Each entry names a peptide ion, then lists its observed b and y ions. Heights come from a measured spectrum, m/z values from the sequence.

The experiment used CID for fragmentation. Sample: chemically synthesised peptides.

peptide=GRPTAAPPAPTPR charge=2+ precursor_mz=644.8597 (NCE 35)
214.130 (17) "b2+" / 272.172 (6) "y2+" / 311.183 (1) "b3+" / 319.685 (1) "y6++" / 326.182 (4) "b7++" / 368.211 (6) "y7++" / 373.219 (2) "y3+" / 374.709 (4) "b8++"
410.227 (4) "b9++" / 412.230 (4) "b4+" / 439.248 (7) "y9++" / 470.272 (11) "y4+" / 483.267 (6) "b5+" / 489.772 (6) "y10++" / 509.277 (7) "b11++" / 538.298 (11) "y11++"
541.309 (3) "y5+" / 554.305 (21) "b6+" / 557.804 (8) "b12++" / 616.349 (16) "y12++" / 638.362 (9) "y6+" / 651.357 (1) "b7+" / 735.415 (67) "y7+" / 748.410 (2) "b8+"
806.452 (14) "y8+" / 819.447 (25) "b9+" / 877.489 (9) "y9+" / 916.500 (2) "b10+" / 978.537 (2) "y10+" / 1017.548 (12) "b11+" / 1075.589 (100) "y11+" / 1114.600 (8) "b12+"

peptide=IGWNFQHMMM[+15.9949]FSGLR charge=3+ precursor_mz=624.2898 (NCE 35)
175.119 (1) "y1+" / 288.203 (2) "y2+" / 290.166 (1) "y5++" / 345.224 (9) "y3+" / 357.192 (7) "b3+" / 363.684 (2) "y6++" / 429.204 (8) "y7++" / 432.257 (17) "y4+"
442.214 (3) "b7++" / 471.235 (7) "b4+" / 494.724 (7) "y8++" / 507.734 (6) "b8++" / 563.254 (25) "y9++" / 573.255 (19) "b9++" / 579.325 (45) "y5+" / 618.303 (22) "b5+"
627.283 (1) "y10++" / 646.772 (8) "b10++" / 720.307 (6) "b11++" / 726.360 (24) "y6+" / 746.362 (6) "b6+" / 757.839 (100) "y12++" / 763.823 (15) "b12++" / 792.333 (7) "b13++"
848.875 (4) "b14++" / 850.878 (92) "y13++" / 857.401 (9) "y7+" / 883.421 (4) "b7+" / 988.441 (6) "y8+" / 1014.461 (4) "b8+" / 1125.500 (1) "y9+" / 1145.502 (2) "b9+"
1253.559 (1) "y10+"

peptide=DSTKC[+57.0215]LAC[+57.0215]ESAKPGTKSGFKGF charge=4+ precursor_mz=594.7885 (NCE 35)
166.086 (1) "y1+" / 176.105 (1) "y3++" / 203.066 (2) "b2+" / 216.608 (1) "b4++" / 223.108 (7) "y2+" / 257.478 (1) "y7+++" / 278.150 (1) "y5++" / 291.161 (1) "y8+++"
304.114 (2) "b3+" / 310.168 (1) "y9+++" / 321.666 (7) "y6++" / 342.519 (2) "y10+++" / 351.203 (7) "y3+" / 353.165 (5) "b6++" / 385.217 (5) "y11+++" / 385.713 (5) "y7++"
388.684 (6) "b7++" / 408.896 (3) "y12+++" / 432.209 (10) "b4+" / 436.237 (3) "y8++" / 437.907 (20) "y13+++" / 451.204 (5) "b12+++" / 468.699 (12) "b8++" / 483.555 (10) "b13+++"
498.271 (11) "y4+" / 502.562 (7) "b14+++" / 513.274 (41) "y10++" / 533.221 (13) "b9++" / 534.264 (56) "y15+++" / 536.245 (8) "b15+++" / 555.293 (26) "y5+" / 576.737 (24) "b10++"
577.322 (36) "y11++" / 607.954 (9) "b17+++" / 612.840 (13) "y12++" / 626.961 (6) "b18+++" / 642.325 (41) "y6+" / 648.982 (32) "y18+++" / 656.356 (95) "y13++" / 676.303 (14) "b12++"
691.680 (38) "y19+++" / 705.324 (31) "b6+" / 720.878 (49) "y14++" / 725.363 (50) "y20+++" / 737.689 (46) "b21+++" / 753.340 (7) "b14++" / 754.373 (7) "y21+++" / 770.420 (25) "y7+"
776.361 (48) "b7+" / 800.893 (100) "y15++" / 836.412 (20) "y16++" / 867.911 (21) "b16++" / 871.467 (2) "y8+" / 911.427 (1) "b17++" / 928.489 (2) "y9+" / 936.391 (8) "b8+"
972.969 (10) "y18++" / 1013.472 (1) "b19++" / 1025.542 (24) "y10+" / 1065.434 (4) "b9+" / 1077.520 (1) "b20++" / 1087.540 (1) "y20++" / 1152.466 (1) "b10+" / 1153.636 (1) "y11+"
1223.503 (2) "b11+" / 1224.674 (1) "y12+" / 1311.706 (1) "y13+" / 1351.598 (1) "b12+" / 1440.748 (1) "y14+"

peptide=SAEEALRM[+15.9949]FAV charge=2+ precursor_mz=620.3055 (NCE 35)
189.123 (1) "y2+" / 288.119 (1) "b3+" / 336.192 (1) "y3+" / 379.196 (1) "b7++" / 412.228 (1) "y7++" / 417.162 (1) "b4+" / 452.713 (2) "b8++" / 476.750 (1) "y8++"
483.227 (2) "y4+" / 488.199 (5) "b5+" / 526.247 (17) "b9++" / 541.271 (1) "y9++" / 561.766 (100) "b10++" / 601.283 (4) "b6+" / 639.328 (3) "y5+" / 752.412 (2) "y6+"
757.384 (2) "b7+" / 823.449 (1) "y7+" / 904.419 (2) "b8+" / 952.492 (1) "y8+" / 1051.488 (6) "b9+" / 1081.535 (1) "y9+" / 1122.525 (2) "b10+"

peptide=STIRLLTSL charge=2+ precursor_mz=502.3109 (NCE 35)
189.087 (18) "b2+" / 219.134 (26) "y2+" / 286.182 (1) "b5++" / 302.171 (8) "b3+" / 320.182 (52) "y3+" / 342.724 (1) "b6++" / 393.248 (2) "b7++" / 408.271 (2) "y7++"
433.266 (5) "y4+" / 436.764 (20) "b8++" / 458.272 (8) "b4+" / 546.350 (6) "y5+" / 571.356 (8) "b5+" / 684.440 (100) "b6+" / 702.451 (7) "y6+" / 785.488 (46) "b7+"
815.535 (10) "y7+" / 872.520 (16) "b8+" / 916.583 (1) "y8+"

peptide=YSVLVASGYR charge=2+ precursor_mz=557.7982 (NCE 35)
175.119 (7) "y1+" / 251.103 (11) "b2+" / 277.140 (1) "y5++" / 338.182 (17) "y2+" / 350.171 (19) "b3+" / 383.216 (1) "y7++" / 395.204 (48) "y3+" / 432.751 (12) "y8++"
463.255 (46) "b4+" / 482.236 (64) "y4+" / 553.273 (99) "y5+" / 562.324 (1) "b5+" / 633.361 (31) "b6+" / 652.341 (100) "y6+" / 720.393 (19) "b7+" / 765.425 (69) "y7+"
777.414 (7) "b8+" / 864.494 (34) "y8+" / 940.477 (13) "b9+" / 951.526 (3) "y9+"

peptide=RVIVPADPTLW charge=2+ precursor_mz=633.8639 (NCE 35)
205.097 (20) "y1+" / 256.177 (1) "b2+" / 283.195 (1) "b5++" / 318.181 (9) "y2+" / 369.261 (8) "b3+" / 376.227 (1) "b7++" / 419.229 (1) "y3+" / 424.753 (2) "b8++"
468.329 (100) "b4+" / 475.277 (11) "b9++" / 516.282 (44) "y4+" / 531.819 (65) "b10++" / 565.382 (2) "b5+" / 636.419 (1) "b6+" / 702.346 (1) "y6+" / 751.446 (62) "b7+"
799.398 (82) "y7+" / 848.499 (1) "b8+" / 898.467 (7) "y8+" / 949.547 (24) "b9+" / 1011.551 (1) "y9+" / 1062.631 (83) "b10+"

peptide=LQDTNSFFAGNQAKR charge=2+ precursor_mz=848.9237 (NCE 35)
242.150 (2) "b2+" / 303.214 (5) "y2+" / 357.177 (8) "b3+" / 374.251 (8) "y3+" / 446.243 (1) "y8++" / 458.225 (4) "b4+" / 502.310 (9) "y4+" / 563.294 (9) "y10++"
572.267 (5) "b5+" / 616.353 (14) "y5+" / 620.315 (9) "y11++" / 659.299 (7) "b6+" / 670.839 (63) "y12++" / 673.374 (81) "y6+" / 728.352 (47) "y13++" / 744.411 (84) "y7+"
792.382 (19) "y14++" / 806.368 (9) "b7+" / 891.480 (100) "y8+" / 953.436 (4) "b8+" / 1024.473 (6) "b9+" / 1038.548 (50) "y9+" / 1081.495 (2) "b10+" / 1125.580 (55) "y10+"
1195.538 (3) "b11+" / 1239.623 (27) "y11+" / 1323.596 (7) "b12+" / 1340.671 (14) "y12+" / 1394.634 (3) "b13+" / 1455.698 (29) "y13+" / 1522.729 (8) "b14+" / 1583.756 (1) "y14+"

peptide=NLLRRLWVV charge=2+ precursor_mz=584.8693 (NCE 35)
217.155 (8) "y2+" / 228.134 (6) "b2+" / 249.163 (3) "b4++" / 327.214 (9) "b5++" / 341.218 (7) "b3+" / 403.234 (1) "y3+" / 414.764 (3) "y6++" / 471.306 (15) "y7++"
476.796 (45) "b7++" / 497.319 (13) "b4+" / 526.330 (100) "b8++" / 653.421 (5) "b5+" / 672.419 (12) "y5+" / 766.505 (2) "b6+" / 828.520 (2) "y6+" / 941.604 (1) "y7+"
952.584 (12) "b7+" / 1051.652 (4) "b8+" / 1054.688 (1) "y8+"

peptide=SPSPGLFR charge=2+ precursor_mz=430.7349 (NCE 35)
175.119 (2) "y1+" / 185.092 (48) "b2+" / 246.650 (1) "y4++" / 272.124 (20) "b3+" / 295.176 (23) "y5++" / 322.187 (8) "y2+" / 338.692 (100) "y6++" / 369.177 (2) "b4+"
387.219 (33) "y7++" / 435.271 (6) "y3+" / 492.293 (19) "y4+" / 539.282 (3) "b6+" / 589.346 (96) "y5+" / 676.378 (53) "y6+" / 686.351 (2) "b7+" / 773.430 (2) "y7+"

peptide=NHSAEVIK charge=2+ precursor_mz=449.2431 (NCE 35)
147.113 (8) "y1+" / 205.593 (2) "b4++" / 252.109 (51) "b2+" / 260.197 (5) "y2+" / 270.114 (1) "b5++" / 280.176 (1) "y5++" / 319.648 (2) "b6++" / 339.141 (7) "b3+"
359.265 (10) "y3+" / 376.190 (6) "b7++" / 392.222 (42) "y7++" / 410.178 (7) "b4+" / 488.308 (6) "y4+" / 539.221 (7) "b5+" / 559.345 (21) "y5+" / 638.289 (14) "b6+"
646.377 (100) "y6+" / 751.373 (18) "b7+" / 783.436 (1) "y7+"